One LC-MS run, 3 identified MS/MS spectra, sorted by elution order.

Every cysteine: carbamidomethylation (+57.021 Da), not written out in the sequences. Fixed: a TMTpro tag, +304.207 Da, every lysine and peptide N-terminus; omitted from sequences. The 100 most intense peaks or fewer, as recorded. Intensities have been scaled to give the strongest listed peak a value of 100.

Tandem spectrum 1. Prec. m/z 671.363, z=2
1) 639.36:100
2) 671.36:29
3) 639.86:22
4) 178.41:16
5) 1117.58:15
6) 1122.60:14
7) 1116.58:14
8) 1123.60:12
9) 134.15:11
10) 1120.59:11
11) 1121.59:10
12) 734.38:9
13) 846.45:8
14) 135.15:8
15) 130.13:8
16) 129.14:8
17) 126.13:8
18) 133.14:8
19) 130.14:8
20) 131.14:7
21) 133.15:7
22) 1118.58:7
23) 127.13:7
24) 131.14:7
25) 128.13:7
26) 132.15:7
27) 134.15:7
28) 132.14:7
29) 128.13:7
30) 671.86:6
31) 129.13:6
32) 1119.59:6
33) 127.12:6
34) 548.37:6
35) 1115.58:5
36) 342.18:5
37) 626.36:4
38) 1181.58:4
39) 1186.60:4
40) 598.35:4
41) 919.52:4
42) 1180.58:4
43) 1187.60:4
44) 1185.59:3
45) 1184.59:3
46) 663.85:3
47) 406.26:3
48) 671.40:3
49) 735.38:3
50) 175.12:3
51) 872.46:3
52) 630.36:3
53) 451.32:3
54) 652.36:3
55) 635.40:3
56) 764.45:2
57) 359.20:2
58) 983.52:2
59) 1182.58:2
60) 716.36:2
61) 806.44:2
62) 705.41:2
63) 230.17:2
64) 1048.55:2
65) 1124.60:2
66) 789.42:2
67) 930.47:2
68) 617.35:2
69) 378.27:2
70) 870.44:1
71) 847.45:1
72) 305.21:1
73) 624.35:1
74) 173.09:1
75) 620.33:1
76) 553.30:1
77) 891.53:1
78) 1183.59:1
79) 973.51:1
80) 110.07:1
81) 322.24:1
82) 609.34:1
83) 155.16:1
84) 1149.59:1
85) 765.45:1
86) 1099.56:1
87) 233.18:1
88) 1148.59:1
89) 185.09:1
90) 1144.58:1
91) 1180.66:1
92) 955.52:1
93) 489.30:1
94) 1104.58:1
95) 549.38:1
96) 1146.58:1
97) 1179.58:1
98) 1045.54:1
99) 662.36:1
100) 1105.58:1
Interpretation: TM(ox)YPGLPSR (confidence 0.85)
Formula: C53[13C]7H97N13[15N]2O17S; Calculated monoisotopic mass: 1340.7083 Da; Bond coverage: 6 of 8
What each peak is: y1 = 175.12, y3 = 359.20, y6 = 626.36, y7 = 789.42, b1 = 406.26, b2 = 553.30, b3 = 716.36, b5 = 870.44, b6 = 983.52, y3-NH3 = 342.18, y6-NH3 = 609.34, y8-CH4SO = 872.46, b2-CH4SO = 489.30, b3-CH4SO = 652.36, b5-CH4SO = 806.44, b6-CH4SO = 919.52, b8-H2O = 1149.59, a1 = 378.27, a6 = 955.52, parent-CH4SO++ = 639.36, parent-H2O++ = 662.36, parent++ = 671.36, cleaved tag = 305.21, reporter ion = 126.13, reporter ion = 127.12, reporter ion = 127.13, reporter ion = 128.13, reporter ion = 128.13, reporter ion = 129.13, reporter ion = 129.14, reporter ion = 130.13, reporter ion = 130.14, reporter ion = 131.14, reporter ion = 131.14, reporter ion = 132.14, reporter ion = 132.15, reporter ion = 133.14, reporter ion = 133.15, reporter ion = 134.15, reporter ion = 134.15, reporter ion = 135.15, parent-CH4SO++ 13C = 639.86, parent++ 13C = 671.86

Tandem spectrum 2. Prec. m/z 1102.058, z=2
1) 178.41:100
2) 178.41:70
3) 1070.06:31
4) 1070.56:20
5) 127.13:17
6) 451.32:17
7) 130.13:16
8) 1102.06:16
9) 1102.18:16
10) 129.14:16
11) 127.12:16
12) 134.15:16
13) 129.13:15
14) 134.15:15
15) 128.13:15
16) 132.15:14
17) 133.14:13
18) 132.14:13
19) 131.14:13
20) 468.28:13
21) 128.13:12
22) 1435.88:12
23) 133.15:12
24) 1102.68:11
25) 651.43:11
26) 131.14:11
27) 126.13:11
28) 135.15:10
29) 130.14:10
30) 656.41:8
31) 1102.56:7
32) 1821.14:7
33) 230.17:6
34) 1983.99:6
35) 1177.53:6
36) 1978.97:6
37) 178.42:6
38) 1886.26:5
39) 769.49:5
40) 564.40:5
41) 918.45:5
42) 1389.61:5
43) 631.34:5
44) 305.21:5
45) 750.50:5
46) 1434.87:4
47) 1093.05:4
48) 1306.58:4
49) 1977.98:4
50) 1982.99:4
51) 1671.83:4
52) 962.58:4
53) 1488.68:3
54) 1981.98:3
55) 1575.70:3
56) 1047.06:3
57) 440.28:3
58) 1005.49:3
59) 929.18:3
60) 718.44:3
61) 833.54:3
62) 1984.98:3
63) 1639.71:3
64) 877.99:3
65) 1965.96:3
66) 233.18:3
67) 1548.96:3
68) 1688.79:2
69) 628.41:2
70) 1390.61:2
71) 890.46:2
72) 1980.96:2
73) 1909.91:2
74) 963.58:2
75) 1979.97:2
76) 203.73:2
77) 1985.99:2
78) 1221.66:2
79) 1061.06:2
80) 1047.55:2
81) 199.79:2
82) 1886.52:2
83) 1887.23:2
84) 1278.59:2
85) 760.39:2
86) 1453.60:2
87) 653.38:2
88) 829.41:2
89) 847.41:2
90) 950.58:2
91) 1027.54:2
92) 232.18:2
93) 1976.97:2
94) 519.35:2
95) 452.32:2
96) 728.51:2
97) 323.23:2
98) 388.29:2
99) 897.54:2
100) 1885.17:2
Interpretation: YYT(fo)SASGDEM(ox)VSLK (confidence 0.85); YYTS(fo)ASGDEM(ox)VSLK (confidence 0.05)
Formula: C84[13C]14H153N17[15N]4O33S; Calculated monoisotopic mass: 2202.1011 Da; Bond coverage: 12 of 13
What each peak is, assuming the first: y1 = 451.32, y2 = 564.40, y3 = 651.43, y4 = 750.50, y5 = 897.54, b1 = 468.28, b2 = 631.34, b3 = 760.39, b4 = 847.41, b5 = 918.45, b6 = 1005.49, b8 = 1177.53, b9 = 1306.58, b10 = 1453.60, b12 = 1639.71, y5-CH4SO = 833.54, y6-CH4SO = 962.58, y9-CH4SO = 1221.66, b4-H2O = 829.41, b10-CH4SO = 1389.61, b11-CH4SO = 1488.68, b13-CH4SO = 1688.79, a1 = 440.28, a5 = 890.46, a9 = 1278.59, parent-CH4SO++ = 1070.06, parent-H2O++ = 1093.05, parent++ = 1102.06, cleaved tag = 305.21, reporter ion = 126.13, reporter ion = 127.12, reporter ion = 127.13, reporter ion = 128.13, reporter ion = 128.13, reporter ion = 129.13, reporter ion = 129.14, reporter ion = 130.13, reporter ion = 130.14, reporter ion = 131.14, reporter ion = 131.14, reporter ion = 132.14, reporter ion = 132.15, reporter ion = 133.14, reporter ion = 133.15, reporter ion = 134.15, reporter ion = 134.15, reporter ion = 135.15, y1 13C = 452.32, y6-CH4SO 13C = 963.58, parent-CH4SO++ 13C = 1070.56, parent++ 13C = 1102.56, b10-CH4SO 13C = 1390.61

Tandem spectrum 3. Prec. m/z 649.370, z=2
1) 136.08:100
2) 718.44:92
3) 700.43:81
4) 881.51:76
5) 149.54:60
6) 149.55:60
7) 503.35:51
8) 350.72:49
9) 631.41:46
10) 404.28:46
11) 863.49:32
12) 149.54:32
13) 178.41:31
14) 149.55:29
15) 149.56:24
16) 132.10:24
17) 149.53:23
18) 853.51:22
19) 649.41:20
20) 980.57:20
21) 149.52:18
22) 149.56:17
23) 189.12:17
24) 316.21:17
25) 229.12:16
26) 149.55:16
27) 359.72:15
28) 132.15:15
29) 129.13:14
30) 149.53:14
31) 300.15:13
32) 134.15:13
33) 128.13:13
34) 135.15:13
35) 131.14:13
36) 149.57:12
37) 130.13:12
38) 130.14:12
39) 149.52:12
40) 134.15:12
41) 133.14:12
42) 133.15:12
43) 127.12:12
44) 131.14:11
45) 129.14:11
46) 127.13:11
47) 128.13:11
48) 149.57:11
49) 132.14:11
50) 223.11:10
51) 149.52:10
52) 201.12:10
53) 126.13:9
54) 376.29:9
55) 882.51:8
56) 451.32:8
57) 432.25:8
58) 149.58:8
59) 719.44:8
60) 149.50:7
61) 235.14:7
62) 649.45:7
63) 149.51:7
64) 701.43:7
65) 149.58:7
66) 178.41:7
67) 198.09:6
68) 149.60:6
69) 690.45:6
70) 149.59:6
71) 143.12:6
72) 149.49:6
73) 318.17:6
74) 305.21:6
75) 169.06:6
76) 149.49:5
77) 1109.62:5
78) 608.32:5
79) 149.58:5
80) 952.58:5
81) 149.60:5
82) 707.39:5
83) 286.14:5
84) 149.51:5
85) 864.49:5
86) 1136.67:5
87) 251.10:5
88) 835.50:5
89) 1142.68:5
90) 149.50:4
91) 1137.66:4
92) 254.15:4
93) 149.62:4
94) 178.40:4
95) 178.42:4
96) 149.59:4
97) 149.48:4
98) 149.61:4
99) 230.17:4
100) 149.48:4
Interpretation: VVQSYVEGL (confidence 0.99)
Formula: C53[13C]7H97N11[15N]2O18; Calculated monoisotopic mass: 1296.7250 Da; Bond coverage: 7 of 8
What each peak is: y2 = 189.12, y3 = 318.17, b1 = 404.28, b2 = 503.35, b3 = 631.41, b4 = 718.44, b5 = 881.51, b6 = 980.57, b7 = 1109.62, y3-H2O = 300.15, b4-H2O = 700.43, b5-H2O = 863.49, a1 = 376.29, a4 = 690.45, a5 = 853.51, a6 = 952.58, internal VE-CO = 201.12, internal SY-CO = 223.11, internal VE = 229.12, internal SY = 251.10, internal VEG = 286.14, Imm-Y = 136.08, cleaved tag = 305.21, reporter ion = 126.13, reporter ion = 127.12, reporter ion = 127.13, reporter ion = 128.13, reporter ion = 128.13, reporter ion = 129.13, reporter ion = 129.14, reporter ion = 130.13, reporter ion = 130.14, reporter ion = 131.14, reporter ion = 131.14, reporter ion = 132.14, reporter ion = 132.15, reporter ion = 133.14, reporter ion = 133.15, reporter ion = 134.15, reporter ion = 134.15, reporter ion = 135.15, b4-H2O 13C = 701.43, b4 13C = 719.44, b5 13C = 882.51

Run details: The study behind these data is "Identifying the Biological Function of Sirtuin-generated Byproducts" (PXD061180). Material from Homo sapiens was analysed. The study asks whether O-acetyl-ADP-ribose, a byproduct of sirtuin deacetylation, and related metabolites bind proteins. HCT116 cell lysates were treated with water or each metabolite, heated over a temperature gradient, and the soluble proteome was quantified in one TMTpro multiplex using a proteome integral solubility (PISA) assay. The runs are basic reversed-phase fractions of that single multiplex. The sample: strain: HCT116; material: cell lysate; extract: soluble fraction after 48-58 °C heat gradient; multiplexed treatments: water control, O-acetyl-ADP-ribose, ADP-ribose, nicotinamide, NAD, AMP (1 mM each). The proteins underwent trypsin digestion. Precursors were fragmented using HCD; instrument: Orbitrap Fusion Lumos.